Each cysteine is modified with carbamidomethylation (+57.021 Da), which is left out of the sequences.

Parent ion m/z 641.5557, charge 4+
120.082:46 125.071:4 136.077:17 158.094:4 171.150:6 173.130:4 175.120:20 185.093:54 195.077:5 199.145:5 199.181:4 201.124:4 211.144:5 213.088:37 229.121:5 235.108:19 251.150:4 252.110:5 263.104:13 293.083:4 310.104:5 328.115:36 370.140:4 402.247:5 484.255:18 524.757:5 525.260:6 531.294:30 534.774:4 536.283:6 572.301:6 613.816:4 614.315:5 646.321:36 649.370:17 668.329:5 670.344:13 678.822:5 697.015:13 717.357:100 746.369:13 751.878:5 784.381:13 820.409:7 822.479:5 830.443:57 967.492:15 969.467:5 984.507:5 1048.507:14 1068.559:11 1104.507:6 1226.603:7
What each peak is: 120.082 is immonium F; 136.077 is immonium Y; 158.094 is y1-NH3; 173.130 is LS-CO internal; 175.120 is y1; 185.093 is a2; 195.077 is b2-H2O; 201.124 is LS internal; 213.088 is b2; 235.108 is FS internal; 251.150 is HL internal; 252.110 is NH internal; 263.104 is DF internal; 310.104 is b3-H2O; 328.115 is b3; 402.247 is y3; 484.255 is y8 2+; 531.294 is y4; 534.774 is y9 2+; 613.816 is y11 2+; 614.315 is y11 2+ 13C; 646.321 is y5; 670.344 is y12 2+; 697.015 is y18 3+; 717.357 is y6; 751.878 is y13 2+; 784.381 is y20 3+; 820.409 is y14 2+; 830.443 is y7; 967.492 is y8; 1068.559 is y9; 1226.603 is y11
Candidates, best first: {"DPDFSTFNHYLSATHLADEINR": "very strong, 99%"}
Modified residues: none
Formula: C113H163N31O38
Precursor mass error: +6.3 ppm
Share of listed intensity explained: 82%
Cleavages seen: 15 of 21
Precursor neutral mass: 2562.194 Da
Order taken from the database: D1-P2, S5-N8, S12-A13, I20-N21

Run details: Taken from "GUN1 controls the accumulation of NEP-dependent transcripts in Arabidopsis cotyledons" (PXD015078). Sample species: Arabidopsis thaliana. Conditions of this sample: strain: Col-0; genotype: wild type; material: seedlings (cotyledons); treatment: lincomycin; time: 6 days after sowing; extract: soluble protein fraction. Digestion was done with trypsin. The mass spectrometer used for acquisition was Q Exactive.